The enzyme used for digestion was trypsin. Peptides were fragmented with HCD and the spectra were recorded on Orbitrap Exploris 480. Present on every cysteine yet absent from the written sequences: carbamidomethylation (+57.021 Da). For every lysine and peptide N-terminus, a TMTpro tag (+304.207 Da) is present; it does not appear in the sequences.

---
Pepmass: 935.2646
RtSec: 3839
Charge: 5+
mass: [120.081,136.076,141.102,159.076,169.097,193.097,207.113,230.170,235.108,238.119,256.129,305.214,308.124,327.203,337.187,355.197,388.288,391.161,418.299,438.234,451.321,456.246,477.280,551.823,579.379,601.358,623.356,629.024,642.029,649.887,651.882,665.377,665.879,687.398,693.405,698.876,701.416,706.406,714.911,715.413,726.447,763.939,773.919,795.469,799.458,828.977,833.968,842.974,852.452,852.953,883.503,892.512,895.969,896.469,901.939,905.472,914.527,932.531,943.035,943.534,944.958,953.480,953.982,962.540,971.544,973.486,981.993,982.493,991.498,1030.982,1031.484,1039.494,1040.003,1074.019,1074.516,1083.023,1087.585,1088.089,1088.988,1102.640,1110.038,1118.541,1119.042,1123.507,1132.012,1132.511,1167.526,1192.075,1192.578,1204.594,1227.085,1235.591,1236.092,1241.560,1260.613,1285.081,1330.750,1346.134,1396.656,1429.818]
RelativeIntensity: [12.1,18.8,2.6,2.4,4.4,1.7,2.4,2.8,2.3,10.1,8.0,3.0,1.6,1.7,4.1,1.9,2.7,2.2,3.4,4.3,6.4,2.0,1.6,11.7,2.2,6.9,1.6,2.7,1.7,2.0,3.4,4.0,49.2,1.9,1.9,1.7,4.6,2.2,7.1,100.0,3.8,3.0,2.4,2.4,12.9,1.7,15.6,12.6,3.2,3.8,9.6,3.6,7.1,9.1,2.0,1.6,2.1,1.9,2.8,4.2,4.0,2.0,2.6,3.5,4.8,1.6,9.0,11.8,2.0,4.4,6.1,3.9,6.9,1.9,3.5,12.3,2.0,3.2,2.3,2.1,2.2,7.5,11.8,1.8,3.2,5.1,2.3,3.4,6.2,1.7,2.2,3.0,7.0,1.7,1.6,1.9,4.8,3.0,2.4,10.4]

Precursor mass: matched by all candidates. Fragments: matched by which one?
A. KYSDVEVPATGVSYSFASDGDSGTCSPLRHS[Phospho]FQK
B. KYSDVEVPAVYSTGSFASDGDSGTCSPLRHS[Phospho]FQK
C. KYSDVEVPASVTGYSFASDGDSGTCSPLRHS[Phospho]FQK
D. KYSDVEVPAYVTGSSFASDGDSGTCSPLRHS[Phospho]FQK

C, namely KYSDVEVPASVTGYSFASDGDSGTCSPLRHS[Phospho]FQK.

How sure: 98%
Matched peaks: b7++ (715.413) | b6++ (665.879) | Y immonium (136.076) | b10-H2O++ (833.968) | b9++ (799.458) | b10++ (842.974) | y17-H3PO4++ (1083.023) | F immonium (120.081) | y18-H3PO4++ isotope (1119.042) | y15-H3PO4++ isotope (982.493) | b4++ (551.823) | b7 (1429.818) | internal-PAS-H2O (238.119) | b11-H2O++ (883.503) | y13-H3PO4++ isotope (896.469) | y15-H3PO4++ (981.993) | internal-PAS (256.129) | y18-H3PO4++ (1118.541) | y13-H3PO4++ (895.969) | y20-H3PO4++ isotope (1236.092) | b5++ (601.358) | y1 (451.321) | y19-H3PO4++ isotope (1192.578) | y15++ isotope (1031.484) | y17++ isotope (1132.511) | b6 (1330.750) | b13++ (971.544) | internal-PA (169.097) | y15++ (1030.982) | b12++ isotope (943.534) | y13++ (944.958) | y3 (726.447) | y12-H3PO4++ isotope (852.953) | b11++ (892.512) | b13-H2O++ (962.540) | y19-H3PO4++ (1192.075) | b15-H2O++ isotope (1088.089) | y17++ (1132.012) | y12-H3PO4++ (852.452) | tag ion (305.214) | b8++ (763.939) | y20-H3PO4++ (1235.591) | b12++ (943.035) | y14-H3PO4++ isotope (953.982) | internal-PA-CO (141.102) | internal-SF-CO (207.113) | y4-H3PO4 (795.469) | internal-AS (159.076) | y18++ (1167.526) | internal-SF (235.108) | b7-H2O++ (706.406) | y2 (579.379) | b4 (1102.640) | b15-H2O++ (1087.585) | y8-H3PO4++ (649.887) | internal-PASVT (456.246) | y14-H3PO4++ (953.480) | internal-VPAS (355.197) | y9-H3PO4++ (693.405) | y5-H3PO4 (932.531) | y17-NH3++ (1123.507) | y8++ (698.876) | internal-GYS (308.124) | b30+++ (1260.613)